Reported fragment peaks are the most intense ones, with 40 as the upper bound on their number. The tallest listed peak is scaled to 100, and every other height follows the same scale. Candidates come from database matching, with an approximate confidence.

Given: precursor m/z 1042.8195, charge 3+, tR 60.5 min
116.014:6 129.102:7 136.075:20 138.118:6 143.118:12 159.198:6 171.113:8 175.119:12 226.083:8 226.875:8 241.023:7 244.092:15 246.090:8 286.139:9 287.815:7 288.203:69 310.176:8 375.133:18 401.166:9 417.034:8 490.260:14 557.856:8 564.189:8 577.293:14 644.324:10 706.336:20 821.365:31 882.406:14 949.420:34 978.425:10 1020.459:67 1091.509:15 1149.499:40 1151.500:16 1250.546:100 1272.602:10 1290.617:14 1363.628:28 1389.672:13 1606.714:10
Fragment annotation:
- y1 +R, 175.119
- y2 +L, 288.203
- y4 +SD, 490.260
- y5 +S, 577.293
- y6 +E, 706.336
- y7 +D, 821.365
- y8 +Q, 949.420
- y9 +A, 1020.459
- y10 +E, 1149.499
- y11 +T, 1250.546
- y12 +I, 1363.628
- y14 +NE, 1606.714
- b2 +VA, 171.113
- b3 +D, 286.139
- b4 +D, 401.166
- b12, 1290.617
- b16++, 882.406
- b12-H2O, 1272.602
- a2, 143.118
- int. NE-H2O, 226.083
- int. NE, 244.092
- int. MN, 246.090
- int. MNE, 375.133
Sequence: VADDFDADKILSVMNEITEAQDESSDLR
Match confidence: 0.99
Mods: none
Monoisotopic mass: 3125.4347 Da
Intensity explained: 78%
Backbone bonds with an ion: 16 of 27
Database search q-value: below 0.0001
Protein: Methionyl-tRNA formyltransferase (fmt, A0A2M8TWV4)
Organism: Prevotella intermedia
Order not fixed by the main ion series: V1-A2, F5-S12, V13-M14, N15-E16, S25-D26

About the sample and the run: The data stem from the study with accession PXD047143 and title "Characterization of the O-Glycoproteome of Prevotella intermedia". Species: Prevotella intermedia ATCC 25611 = DSM 20706. Conditions of this sample: strain: ATCC 25611. Digestion: trypsin. Instrument | Orbitrap Fusion Lumos.